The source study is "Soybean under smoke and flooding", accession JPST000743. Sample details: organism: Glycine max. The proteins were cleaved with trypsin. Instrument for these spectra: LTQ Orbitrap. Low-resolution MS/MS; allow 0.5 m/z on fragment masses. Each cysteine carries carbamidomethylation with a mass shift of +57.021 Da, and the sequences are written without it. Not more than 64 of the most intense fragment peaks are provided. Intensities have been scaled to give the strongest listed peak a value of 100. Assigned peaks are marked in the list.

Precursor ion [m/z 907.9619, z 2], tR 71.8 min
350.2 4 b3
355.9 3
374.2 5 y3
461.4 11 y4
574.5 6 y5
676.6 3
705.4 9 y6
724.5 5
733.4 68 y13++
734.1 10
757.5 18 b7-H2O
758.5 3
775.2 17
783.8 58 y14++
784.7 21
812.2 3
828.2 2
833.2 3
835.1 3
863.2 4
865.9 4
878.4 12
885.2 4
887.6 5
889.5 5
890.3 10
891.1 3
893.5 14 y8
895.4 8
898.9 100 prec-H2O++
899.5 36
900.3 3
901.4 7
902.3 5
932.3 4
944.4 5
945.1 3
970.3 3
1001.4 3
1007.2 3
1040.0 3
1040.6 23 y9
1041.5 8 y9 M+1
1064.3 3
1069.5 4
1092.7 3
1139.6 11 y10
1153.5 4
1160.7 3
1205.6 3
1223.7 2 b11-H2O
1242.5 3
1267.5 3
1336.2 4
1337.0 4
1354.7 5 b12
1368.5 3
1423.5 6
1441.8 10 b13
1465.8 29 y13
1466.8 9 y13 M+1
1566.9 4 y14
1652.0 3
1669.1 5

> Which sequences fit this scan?
- TFTPTQVFGMMLSNLK (prob. 0.99)

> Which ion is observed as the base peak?
Ion: prec-H2O++. m/z: 898.9. Corresponds to the whole peptide after loss of water.